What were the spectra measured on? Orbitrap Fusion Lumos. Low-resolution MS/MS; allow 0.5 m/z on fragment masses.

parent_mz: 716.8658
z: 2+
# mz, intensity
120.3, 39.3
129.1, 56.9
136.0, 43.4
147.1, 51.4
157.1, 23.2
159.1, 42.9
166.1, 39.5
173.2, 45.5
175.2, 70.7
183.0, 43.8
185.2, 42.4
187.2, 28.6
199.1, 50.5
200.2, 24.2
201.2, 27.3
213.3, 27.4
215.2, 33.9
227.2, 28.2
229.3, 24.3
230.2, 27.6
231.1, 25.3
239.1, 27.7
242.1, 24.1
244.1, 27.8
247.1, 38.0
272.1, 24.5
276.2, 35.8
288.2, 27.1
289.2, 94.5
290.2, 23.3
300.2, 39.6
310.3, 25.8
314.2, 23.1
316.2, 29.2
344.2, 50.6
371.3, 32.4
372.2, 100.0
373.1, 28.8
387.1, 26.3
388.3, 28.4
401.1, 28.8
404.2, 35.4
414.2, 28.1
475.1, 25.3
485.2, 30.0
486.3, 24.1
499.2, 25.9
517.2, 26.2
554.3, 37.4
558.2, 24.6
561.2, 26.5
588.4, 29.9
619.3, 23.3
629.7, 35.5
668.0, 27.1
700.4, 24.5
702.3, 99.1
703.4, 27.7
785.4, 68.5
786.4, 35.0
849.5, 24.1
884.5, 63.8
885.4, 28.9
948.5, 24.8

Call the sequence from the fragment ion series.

At charge 2+, a precursor m/z of 716.8658 gives a neutral mass of 1431.717 Da.

y ladder as read from the C-terminus, with water plus a proton (19.018) as the base:
y1 175.2: +156.2 = R
y2 289.2: +114.0 = N
y3 404.2: +115.0 = D
y4 517.2: +113.0 = L/I
y5 588.4: +71.2 = A
y6 702.3: +113.9 = N
y7 849.5: +147.2 = perhaps F, or M(+15.99)
y8 948.5: +99.0 = V
Gap from the last y ion to MH+: 484.2 = a gap, not read here

The b series goes from the N-terminus, and its starting value is a proton (1.007):
b ion 372.2: +371.2 = a gap, not read here
b ion 485.2: +113.0 = L/I

The steps fix [371.2]LV[147.2]NALDNR, where a mass stands for residues that they leave open. Read L as L or I.

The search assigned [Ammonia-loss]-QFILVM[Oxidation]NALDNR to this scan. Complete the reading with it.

[Ammonia-loss]-QFI weighs 371.185, for the gap of 371.2.
M[Oxidation] weighs 147.035, for the gap of 147.2.
Calculated mass 1431.718 Da; observed 1431.717 Da.

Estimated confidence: 0.99
Annotation:
175.2  y1+ +R
289.2  y2+ +N
404.2  y3+ +D
517.2  y4+ +L
588.4  y5+ +A
702.3  y6+ +N
849.5  y7+ +M[Oxidation]
948.5  y8+ +V
372.2  b3+ +[Ammonia-loss]-QFI
485.2  b4+ +L
157.1  y1-H2O+
272.1  y2-NH3+
242.1  b2-NH3+
344.2  a3+
120.3  F immonium
373.1  b3+ isotope
703.4  y6+ isotope